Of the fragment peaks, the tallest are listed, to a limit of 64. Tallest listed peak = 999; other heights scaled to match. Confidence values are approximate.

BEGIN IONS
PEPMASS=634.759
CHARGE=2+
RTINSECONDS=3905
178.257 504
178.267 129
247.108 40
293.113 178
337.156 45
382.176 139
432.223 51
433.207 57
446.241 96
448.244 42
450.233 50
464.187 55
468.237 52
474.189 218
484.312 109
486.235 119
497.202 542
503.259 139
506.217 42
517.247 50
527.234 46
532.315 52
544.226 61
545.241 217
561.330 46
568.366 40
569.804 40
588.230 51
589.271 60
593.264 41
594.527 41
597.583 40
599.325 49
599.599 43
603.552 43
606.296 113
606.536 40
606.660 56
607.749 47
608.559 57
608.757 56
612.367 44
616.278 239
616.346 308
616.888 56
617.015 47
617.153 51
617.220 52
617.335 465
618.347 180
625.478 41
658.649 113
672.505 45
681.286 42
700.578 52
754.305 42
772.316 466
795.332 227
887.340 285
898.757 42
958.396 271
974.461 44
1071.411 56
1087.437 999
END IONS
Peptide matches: {"FAYDPSNYEY": "99%"}
Mods: none
Monoisotopic mass: 1267.5033 Da
Matched intensity: 43%
Bond coverage: 6 of 9
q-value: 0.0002
Protein's organism: Homo sapiens
Precursor neutral mass: 1267.503 Da
Order not shown by the fragments: F1-Y3, P5-S6
Labelled peaks: b9 = 1087.437, b4 = 497.202, y6 = 772.316, y7 = 887.340, b8 = 958.396, b7 = 795.332, y3 = 474.189, y2-H2O = 293.113, b3 = 382.176, y4 = 588.230, y6-H2O = 754.305, b6 = 681.286

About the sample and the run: Organism: Homo sapiens. These peptides were analyzed without prior protease digestion. Mass spectrometer: Orbitrap Fusion Lumos. Fragmentation method: CID.